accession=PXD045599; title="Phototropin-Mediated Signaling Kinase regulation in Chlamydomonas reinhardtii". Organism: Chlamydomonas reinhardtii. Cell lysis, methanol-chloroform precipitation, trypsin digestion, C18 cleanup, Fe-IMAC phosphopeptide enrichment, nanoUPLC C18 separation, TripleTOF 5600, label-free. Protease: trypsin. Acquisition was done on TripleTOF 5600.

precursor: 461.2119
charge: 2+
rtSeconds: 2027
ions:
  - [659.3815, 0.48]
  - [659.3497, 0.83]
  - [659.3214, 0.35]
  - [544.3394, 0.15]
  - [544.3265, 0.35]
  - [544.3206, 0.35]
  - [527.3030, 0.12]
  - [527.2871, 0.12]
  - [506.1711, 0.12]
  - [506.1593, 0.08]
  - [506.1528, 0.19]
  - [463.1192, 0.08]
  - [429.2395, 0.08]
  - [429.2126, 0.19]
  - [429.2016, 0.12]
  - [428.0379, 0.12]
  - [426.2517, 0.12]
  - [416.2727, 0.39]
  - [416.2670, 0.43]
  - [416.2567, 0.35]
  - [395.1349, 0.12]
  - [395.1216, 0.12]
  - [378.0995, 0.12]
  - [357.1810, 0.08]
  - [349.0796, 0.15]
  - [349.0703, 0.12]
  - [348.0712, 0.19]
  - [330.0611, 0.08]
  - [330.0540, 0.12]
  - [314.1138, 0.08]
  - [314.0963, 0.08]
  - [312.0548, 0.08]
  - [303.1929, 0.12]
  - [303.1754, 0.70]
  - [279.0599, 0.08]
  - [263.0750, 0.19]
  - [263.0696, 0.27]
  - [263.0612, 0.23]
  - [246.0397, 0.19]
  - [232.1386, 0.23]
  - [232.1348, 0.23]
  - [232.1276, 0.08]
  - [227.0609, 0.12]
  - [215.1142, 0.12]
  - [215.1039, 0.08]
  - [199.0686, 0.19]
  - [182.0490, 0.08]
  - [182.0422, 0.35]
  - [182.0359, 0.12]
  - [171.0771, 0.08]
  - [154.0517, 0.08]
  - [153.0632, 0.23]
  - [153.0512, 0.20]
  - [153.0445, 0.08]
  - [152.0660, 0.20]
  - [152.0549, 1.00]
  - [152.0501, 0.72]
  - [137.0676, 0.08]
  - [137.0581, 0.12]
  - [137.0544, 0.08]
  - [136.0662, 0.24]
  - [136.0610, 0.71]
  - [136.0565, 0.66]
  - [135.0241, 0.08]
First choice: DM[Oxidation]DQIAGR, very high
Chemical formula: C35H60N12O15S | Share of listed intensity explained: 24% | Backbone bonds with an ion: 5 of 7 | Precursor neutral mass: 920.409 Da | Order not shown by the fragments: D1-M2, G7-R8
Assigned peaks: 659.3497 y6 | 303.1754 y3 | 416.2567 y4 | 544.3206 y5 | 263.0696 b2 | 232.1386 y2 | 506.1528 b4 | 215.1142 y2-NH3 | 378.0995 b3 | 527.2871 y5-NH3 | 314.0963 b3-CH4SO